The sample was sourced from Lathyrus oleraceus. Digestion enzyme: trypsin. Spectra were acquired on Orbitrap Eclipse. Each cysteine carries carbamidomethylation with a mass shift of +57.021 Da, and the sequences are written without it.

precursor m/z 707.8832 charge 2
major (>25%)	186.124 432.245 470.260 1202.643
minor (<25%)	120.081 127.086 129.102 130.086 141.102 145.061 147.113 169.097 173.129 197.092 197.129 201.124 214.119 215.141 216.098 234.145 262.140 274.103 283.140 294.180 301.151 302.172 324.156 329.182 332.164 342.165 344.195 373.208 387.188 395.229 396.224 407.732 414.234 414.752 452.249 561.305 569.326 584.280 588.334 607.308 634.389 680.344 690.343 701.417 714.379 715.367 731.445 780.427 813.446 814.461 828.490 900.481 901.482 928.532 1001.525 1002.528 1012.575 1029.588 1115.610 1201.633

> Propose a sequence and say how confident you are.
NVSLTSPFVPPEK [99%]

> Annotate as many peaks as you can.
120.081: imm(F) | 129.102: y1-H2O | 130.086: y1-NH3 | 147.113: y1 | 173.129: int. SL-CO | 186.124: a2 | 197.092: b2-NH3 | 197.129: int. VP | 201.124: int. SL | 214.119: b2 | 215.141: int. LT | 283.140: b3-H2O | 294.180: int. VPP | 301.151: b3 | 302.172: int. SLT | 324.156: int. PPE | 344.195: int. PFV | 373.208: y3 | 396.224: b4-H2O | 414.234: b4 | 452.249: y4-H2O | 470.260: y4 | 569.326: y5 | 813.446: y7 | 900.481: y8 | 1001.525: y9 | 1201.633: y11

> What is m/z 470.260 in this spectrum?
m/z 470.260 is labelled y4, which refers to the last 4 residues (PPEK), charge 1+.

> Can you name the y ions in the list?
y1, y3, y4, y5, y7, y8, y9 and y11.

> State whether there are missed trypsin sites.
No missed cleavages.